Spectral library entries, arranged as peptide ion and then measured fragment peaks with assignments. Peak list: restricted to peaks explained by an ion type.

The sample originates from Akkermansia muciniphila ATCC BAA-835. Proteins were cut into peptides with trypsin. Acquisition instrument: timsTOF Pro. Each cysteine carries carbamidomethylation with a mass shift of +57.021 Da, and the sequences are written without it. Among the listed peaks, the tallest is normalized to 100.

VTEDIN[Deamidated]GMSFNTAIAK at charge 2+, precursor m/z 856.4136
402.270 <3> (y4)
445.190 <14> (b4)
540.274 <2> (b5-H2O)
558.273 <7> (b5)
617.362 <5> (y6)
673.300 <5> (b6)
712.308 <3> (b7-H2O)
851.475 <4> (y8)
982.510 <5> (y9)
1154.561 <3> (y11)
1511.695 <9> (y14)
1711.814 <100> (precursor)
Chance of being right: 0.98

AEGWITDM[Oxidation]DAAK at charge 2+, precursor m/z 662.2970
216.114 <6> (internal-GW-CO)
244.108 <14> (internal-GW)
258.110 <6> (b3)
272.173 <5> (internal-WI-CO)
289.187 <3> (y3)
300.170 <5> (internal-WI)
373.150 <6> (internal-EGW)
404.217 <5> (y4)
416.192 <42> (a4)
444.185 <25> (b4)
487.251 <2> (y5-CH4SO)
525.231 <3> (y9-NH3^2)
529.275 <11> (a5)
539.262 <2> (b5-H2O)
551.248 <6> (y5)
557.272 <12> (b5)
562.257 <6> (y10^2)
602.273 <5> (y6-CH4SO)
617.777 <2> (y11-H2O^2)
658.317 <3> (b6)
666.274 <22> (y6)
703.323 <21> (y7-CH4SO)
767.321 <100> (y7)
816.406 <14> (y8-CH4SO)
862.404 <2> (y8-H2O)
880.406 <67> (y8)
1059.506 <2> (y10-CH4SO)
1066.488 <15> (y9)
1123.505 <16> (y10)
1252.551 <6> (y11)
Chance of being right: 0.99